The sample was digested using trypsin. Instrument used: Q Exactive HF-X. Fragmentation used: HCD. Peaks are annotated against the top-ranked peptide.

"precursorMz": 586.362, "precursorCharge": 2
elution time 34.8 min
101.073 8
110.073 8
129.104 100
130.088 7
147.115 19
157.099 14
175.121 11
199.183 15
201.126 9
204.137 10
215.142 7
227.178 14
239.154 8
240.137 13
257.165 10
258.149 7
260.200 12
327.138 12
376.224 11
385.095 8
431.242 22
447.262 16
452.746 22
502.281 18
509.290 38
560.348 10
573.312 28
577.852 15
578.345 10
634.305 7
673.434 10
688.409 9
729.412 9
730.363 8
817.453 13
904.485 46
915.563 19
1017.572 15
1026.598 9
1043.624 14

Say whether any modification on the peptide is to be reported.
Negative.

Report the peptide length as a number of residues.
Number of residues: 10.

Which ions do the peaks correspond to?
- 147.115: y1 +K
- 376.224: y3 +TQ
- 447.262: y4 +A
- 560.348: y5 +I
- 673.434: y6 +L
- 915.563: y8 +EL
- 1043.624: y9 +Q
- 257.165: b2 +KQ
- 129.104: y1-H2O
- 130.088: y1-NH3
- 258.149: y2-NH3
- 1026.598: y9-NH3
- 239.154: b2-H2O
- 240.137: b2-NH3
- 577.852: parent-NH3^2
- 101.073: Q immonium

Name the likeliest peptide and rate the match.
KQELLIATQK
Estimated probability: 99%
Other contenders: -

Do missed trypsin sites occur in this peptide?
No cut occurred after K1, so the count is 1.

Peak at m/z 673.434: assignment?
The signal at m/z 673.434 corresponds to y6, namely the last 6 residues (LIATQK), charge 1+.

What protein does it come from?
Hydrolase (KII88_04480, A0AB35FYV2, Leuconostoc gelidum), residues 213 to 222.

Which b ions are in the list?
b2.